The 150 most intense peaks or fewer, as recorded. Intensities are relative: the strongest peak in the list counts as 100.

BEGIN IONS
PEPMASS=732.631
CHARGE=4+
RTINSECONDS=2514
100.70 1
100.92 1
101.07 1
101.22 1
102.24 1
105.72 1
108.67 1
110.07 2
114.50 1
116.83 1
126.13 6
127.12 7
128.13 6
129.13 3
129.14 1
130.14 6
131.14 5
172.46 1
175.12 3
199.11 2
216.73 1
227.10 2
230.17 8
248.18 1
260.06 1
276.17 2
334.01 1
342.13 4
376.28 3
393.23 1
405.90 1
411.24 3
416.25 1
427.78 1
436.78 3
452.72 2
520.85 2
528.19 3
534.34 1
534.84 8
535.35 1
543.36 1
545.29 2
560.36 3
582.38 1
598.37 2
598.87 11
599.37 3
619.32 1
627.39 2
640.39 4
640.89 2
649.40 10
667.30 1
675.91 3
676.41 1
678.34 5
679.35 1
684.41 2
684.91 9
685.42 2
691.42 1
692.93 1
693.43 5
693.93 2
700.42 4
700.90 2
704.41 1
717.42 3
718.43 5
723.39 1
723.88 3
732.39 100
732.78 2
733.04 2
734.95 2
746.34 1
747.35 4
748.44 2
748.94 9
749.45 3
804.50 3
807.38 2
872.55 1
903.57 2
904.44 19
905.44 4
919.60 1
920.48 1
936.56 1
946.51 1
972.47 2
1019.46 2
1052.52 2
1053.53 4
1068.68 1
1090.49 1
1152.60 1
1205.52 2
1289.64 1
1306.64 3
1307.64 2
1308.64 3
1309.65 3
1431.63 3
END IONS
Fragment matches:
175.12	y1
276.17	y2
678.34	y6
807.38	y7
904.44	y8
452.72	y8^2+
1019.46	y9
1090.49	y10
1205.52	y11
1431.63	y13
872.55	b4
436.78	b4^2+
1068.68	b6
534.84	b6^2+
598.87	b7^2+
649.40	b8^2+
684.91	b9^2+
748.94	b10^2+
427.78	b4-H2O^2+
640.39	b8-H2O^2+
675.91	b9-H2O^2+
946.51	b14-NH3^2+
199.11	int(TP)
227.10	int(PE)
342.13	int(PED)
528.19	int(PEDAD)
101.07	immonium Q
230.17	tag ion
126.13	reporter ion
127.12	reporter ion
128.13	reporter ion
129.13	reporter ion
129.14	reporter ion
130.14	reporter ion
131.14	reporter ion
535.35	b6^2+ 13C
599.37	b7^2+ 13C
640.89	b8-H2O^2+ 13C
676.41	b9-H2O^2+ 13C
679.35	y6 13C
685.42	b9^2+ 13C
749.45	b10^2+ 13C
905.44	y8 13C
Possible identities:
- [TMT6plex]-K[TMT6plex]TPSPVQTAQPEDADPESSVETR	almost certain
Modified residues: a TMT 6/10/11-plex tag on the N-terminus and a TMT 6/10/11-plex tag on K1; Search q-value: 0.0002; From protein: Glycophorin-A (GYPA, A0ABI7VSI0); Protein's organism: Felis catus; Neutral mass: 2926.495 Da; Order not shown by the fragments: K1-S4, P5-V6, P11-E12, S18-E21

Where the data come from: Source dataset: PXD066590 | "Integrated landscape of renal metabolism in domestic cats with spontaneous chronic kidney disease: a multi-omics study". The sample under study is from Felis catus. Tissue bead-beaten in RIPA, spiked with beta-lactoglobulin, reduced, alkylated, acetone precipitated, trypsin/Lys-C digested, TMT 6-plex labelled, pooled, RP and SCX cleaned; nanoLC-MS/MS on Orbitrap Fusion Lumos, three injections per TMT set. Experimental condition: material: kidney cortex. The protease here was trypsin. Measured on Orbitrap Fusion Lumos.